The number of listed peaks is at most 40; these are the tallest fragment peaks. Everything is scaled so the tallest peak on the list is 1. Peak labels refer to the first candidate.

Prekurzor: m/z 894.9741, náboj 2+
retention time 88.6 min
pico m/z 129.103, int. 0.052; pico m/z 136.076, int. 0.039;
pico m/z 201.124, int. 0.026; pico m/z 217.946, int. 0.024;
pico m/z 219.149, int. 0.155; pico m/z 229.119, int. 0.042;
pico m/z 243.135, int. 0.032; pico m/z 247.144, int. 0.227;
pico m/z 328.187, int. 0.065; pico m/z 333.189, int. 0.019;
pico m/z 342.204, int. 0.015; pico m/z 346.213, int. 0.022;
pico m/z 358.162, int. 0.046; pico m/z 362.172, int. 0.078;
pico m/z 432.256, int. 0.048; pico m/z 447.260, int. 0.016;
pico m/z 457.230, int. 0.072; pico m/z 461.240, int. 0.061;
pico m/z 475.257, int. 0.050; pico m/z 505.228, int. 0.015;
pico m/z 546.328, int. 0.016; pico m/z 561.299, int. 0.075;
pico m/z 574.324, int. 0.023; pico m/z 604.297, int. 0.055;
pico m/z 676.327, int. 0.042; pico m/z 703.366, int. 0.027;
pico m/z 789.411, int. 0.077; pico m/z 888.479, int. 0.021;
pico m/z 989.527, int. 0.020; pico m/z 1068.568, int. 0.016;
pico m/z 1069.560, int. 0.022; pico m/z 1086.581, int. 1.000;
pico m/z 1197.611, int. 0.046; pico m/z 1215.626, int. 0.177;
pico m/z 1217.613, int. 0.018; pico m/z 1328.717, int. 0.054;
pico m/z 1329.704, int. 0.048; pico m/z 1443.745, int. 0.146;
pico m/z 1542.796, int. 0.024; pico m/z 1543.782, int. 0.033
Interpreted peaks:
333.189	y3 +RTG
432.256	y4 +V
561.299	y5 +E
676.327	y6 +D
789.411	y7 +I
888.479	y8 +V
989.527	y9 +T
1086.581	y10 +P
1215.626	y11 +E
1328.717	y12 +L
1443.745	y13 +D
1542.796	y14 +V
247.144	b2 +VF
346.213	b3 +V
461.240	b4 +D
574.324	b5 +L
703.366	b6 +E
1068.568	y10-H2O
1069.560	y10-NH3
1197.611	y11-H2O
219.149	a2
546.328	a5
201.124	TV internal
229.119	DL internal
243.135	LE internal
328.187	VDL internal
358.162	DLE internal
362.172	FVD internal
457.230	VDLE internal
475.257	FVDL internal
Peptide call: VFVDLEPTVIDEVRTG
P(correct): 0.99
Molecular formula: C80H129N19O27
Calculated monoisotopic mass: 1787.9305 Da
Bond coverage: 12 of 15
Precursor neutral mass: 1787.934 Da

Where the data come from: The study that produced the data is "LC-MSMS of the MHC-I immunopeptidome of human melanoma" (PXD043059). Sample organism: Homo sapiens. Sample conditions: extract: MHC class I immunoprecipitated peptides. Which protease was used? None; the peptides were measured undigested. Recorded on orbitrap.